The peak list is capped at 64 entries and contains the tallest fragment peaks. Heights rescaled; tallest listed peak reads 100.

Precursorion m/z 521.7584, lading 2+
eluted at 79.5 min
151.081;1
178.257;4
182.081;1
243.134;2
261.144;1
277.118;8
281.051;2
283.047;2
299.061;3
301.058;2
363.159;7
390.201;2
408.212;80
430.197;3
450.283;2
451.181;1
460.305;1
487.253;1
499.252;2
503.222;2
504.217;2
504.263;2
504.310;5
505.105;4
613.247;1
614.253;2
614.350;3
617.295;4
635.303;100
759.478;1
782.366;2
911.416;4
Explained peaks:
261.144  y2
408.212  y3
451.181  b4
635.303  b6
782.366  b7
911.416  b8
243.134  y2-H2O
390.201  y3-H2O
617.295  b6-H2O
277.118  internal FE
Assignment: AYSEAIFEL (confidence 99%)
Elemental formula: C49H71N9O16; Theoretical neutral mass: 1041.5019 Da; Error: +0.4 ppm; Explained intensity: 79%; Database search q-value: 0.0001; Protein match: Up-regulator of cell proliferation (URGCP, Q8TCY9); Protein positions: 894-902; Organism: Homo sapiens; Observed mass: 1041.502 Da

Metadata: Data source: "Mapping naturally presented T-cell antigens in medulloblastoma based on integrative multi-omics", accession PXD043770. Sampled organism(s): Homo sapiens. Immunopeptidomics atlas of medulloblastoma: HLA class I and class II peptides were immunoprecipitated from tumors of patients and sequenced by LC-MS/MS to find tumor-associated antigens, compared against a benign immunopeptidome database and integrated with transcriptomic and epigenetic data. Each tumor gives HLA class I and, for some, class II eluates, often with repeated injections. Experimental condition: material: brain tumor tissue; clinical group: medulloblastoma; extract: HLA class I immunoprecipitation (W6/32). The peptides were analyzed without enzymatic digestion. Instrument and fragmentation method: Orbitrap Fusion Lumos, CID.